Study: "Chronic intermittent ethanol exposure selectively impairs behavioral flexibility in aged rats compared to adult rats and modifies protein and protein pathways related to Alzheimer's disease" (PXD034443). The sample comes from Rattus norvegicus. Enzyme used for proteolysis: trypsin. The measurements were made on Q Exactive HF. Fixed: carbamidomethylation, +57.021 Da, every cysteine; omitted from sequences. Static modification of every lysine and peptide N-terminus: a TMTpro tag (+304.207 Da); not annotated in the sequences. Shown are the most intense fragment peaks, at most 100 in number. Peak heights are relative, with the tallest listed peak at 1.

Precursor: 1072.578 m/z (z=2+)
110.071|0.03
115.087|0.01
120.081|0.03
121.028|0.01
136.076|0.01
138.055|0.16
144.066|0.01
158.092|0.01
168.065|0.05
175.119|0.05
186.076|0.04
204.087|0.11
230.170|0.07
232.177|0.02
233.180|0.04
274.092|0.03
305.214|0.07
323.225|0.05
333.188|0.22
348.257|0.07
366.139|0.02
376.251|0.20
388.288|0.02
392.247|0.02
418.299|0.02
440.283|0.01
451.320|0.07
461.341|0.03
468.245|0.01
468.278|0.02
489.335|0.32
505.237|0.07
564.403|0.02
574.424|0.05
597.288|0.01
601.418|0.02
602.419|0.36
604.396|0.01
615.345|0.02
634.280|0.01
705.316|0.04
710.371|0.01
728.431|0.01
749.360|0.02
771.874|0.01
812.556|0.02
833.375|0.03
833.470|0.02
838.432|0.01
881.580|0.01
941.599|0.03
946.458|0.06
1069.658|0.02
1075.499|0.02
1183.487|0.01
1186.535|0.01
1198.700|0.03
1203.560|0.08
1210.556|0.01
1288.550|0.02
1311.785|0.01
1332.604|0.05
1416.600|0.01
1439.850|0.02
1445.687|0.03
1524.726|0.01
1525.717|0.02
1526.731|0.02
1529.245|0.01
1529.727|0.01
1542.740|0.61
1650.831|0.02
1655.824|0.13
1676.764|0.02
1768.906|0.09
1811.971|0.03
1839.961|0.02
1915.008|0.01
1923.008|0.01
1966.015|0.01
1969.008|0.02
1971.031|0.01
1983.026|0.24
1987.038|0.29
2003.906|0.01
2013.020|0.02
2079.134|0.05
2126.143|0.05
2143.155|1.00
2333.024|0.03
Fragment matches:
y1: 175.119
y3: 333.188
y5: 505.237
y6: 634.280
y7: 705.316
y8: 833.375
y9: 946.458
y10: 1075.499
y11: 1203.560
y12: 1332.604
y13: 1445.687
y14: 1542.740
y14^2: 771.874
y15: 1655.824
y16: 1768.906
b1: 376.251
b2: 489.335
b3: 602.419
b5: 812.556
b6: 941.599
b7: 1069.658
b8: 1198.700
b9: 1311.785
b10: 1439.850
b14: 1811.971
y1-17: 158.092
y11-17: 1186.535
y14-18: 1524.726
y14-17: 1525.717
a1: 348.257
a2: 461.341
a3: 574.424
int PLEQ: 468.245
int PLEQE: 597.288
int PLEQEL: 710.371
tag ion: 305.214
y14-17+i: 1526.731
Leading candidate: ALLPLEQELQAEGDGTR (prob. 0.99)
Mods: only the fixed ones; Formula: C86[13C]7H155N23[15N]2O32; Calculated mass: 2143.1446 Da; Explained intensity: 50%; Bond coverage: 14 of 16; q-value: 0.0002; Source protein: Peroxisome biogenesis factor 10 (Pex10, D3ZC81); Position in protein: 107-123; Organism: Rattus norvegicus; Precursor neutral mass: 2143.141 Da; Order not fixed by the main ion series: G13-D14, G15-T16